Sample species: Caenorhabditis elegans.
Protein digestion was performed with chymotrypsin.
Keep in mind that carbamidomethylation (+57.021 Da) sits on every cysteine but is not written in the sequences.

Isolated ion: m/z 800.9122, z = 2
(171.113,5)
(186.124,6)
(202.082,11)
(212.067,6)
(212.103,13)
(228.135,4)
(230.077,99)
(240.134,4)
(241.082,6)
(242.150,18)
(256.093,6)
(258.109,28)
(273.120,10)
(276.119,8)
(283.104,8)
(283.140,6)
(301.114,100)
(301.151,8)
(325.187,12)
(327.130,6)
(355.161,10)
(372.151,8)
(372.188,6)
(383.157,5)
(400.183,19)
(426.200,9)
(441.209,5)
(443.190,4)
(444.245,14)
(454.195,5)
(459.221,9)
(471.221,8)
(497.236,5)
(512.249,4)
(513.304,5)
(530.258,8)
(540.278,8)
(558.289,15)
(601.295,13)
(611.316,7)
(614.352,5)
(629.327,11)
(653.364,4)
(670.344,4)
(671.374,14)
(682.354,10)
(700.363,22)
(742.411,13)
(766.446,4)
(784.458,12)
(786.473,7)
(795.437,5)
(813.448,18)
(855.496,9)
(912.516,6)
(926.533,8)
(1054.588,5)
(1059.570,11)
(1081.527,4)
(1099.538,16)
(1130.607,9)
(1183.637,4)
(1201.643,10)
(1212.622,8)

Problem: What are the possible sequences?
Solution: DNAVAAGTDGKVILQE
Confidence: very high, 99%

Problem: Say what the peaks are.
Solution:
171.11  int. AV
186.12  int. GK
202.08  a2
212.07  b2-H2O
230.08  b2
242.15  int. LQ
258.11  y2-H2O
273.12  a3
276.12  y2
283.10  b3-H2O
301.11  b3
301.15  int. DGK
372.19  a4
383.16  b4-NH3
400.18  b4
454.20  b5-NH3
471.22  b5
786.47  y7
1059.57  y10
1081.53  b12-H2O
1099.54  b12
1130.61  y11
1183.64  y12-H2O
1201.64  y12
1212.62  b13